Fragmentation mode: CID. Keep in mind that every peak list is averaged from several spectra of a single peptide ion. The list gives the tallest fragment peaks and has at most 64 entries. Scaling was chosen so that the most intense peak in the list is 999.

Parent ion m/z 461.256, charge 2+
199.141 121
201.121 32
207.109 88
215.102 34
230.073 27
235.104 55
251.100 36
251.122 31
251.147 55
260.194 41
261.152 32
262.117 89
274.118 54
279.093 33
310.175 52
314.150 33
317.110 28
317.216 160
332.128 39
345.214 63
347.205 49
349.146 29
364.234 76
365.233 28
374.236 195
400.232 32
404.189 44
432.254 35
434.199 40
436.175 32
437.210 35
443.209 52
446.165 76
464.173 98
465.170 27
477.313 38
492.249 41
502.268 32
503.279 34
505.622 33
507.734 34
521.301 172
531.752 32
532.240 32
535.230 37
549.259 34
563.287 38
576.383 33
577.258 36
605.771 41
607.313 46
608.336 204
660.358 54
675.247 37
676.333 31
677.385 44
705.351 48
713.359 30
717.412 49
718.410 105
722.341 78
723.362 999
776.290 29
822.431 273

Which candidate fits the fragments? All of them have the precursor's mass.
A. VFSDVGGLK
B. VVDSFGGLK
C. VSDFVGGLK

Choice B (VVDSFGGLK). The matched b and y ions number 4 for A, 9 for B and 4 for C.

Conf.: confident
Labelled peaks: 199.14 is b2, 207.11 is int SF-CO, 215.10 is int VD, 235.10 is int SF, 260.19 is y2, 261.15 is y5 2+, 262.12 is int FGG, 317.22 is y3, 349.15 is int SFGG, 374.24 is y4, 521.30 is y5, 608.34 is y6, 705.35 is y7-H2O, 723.36 is y7, 822.43 is y8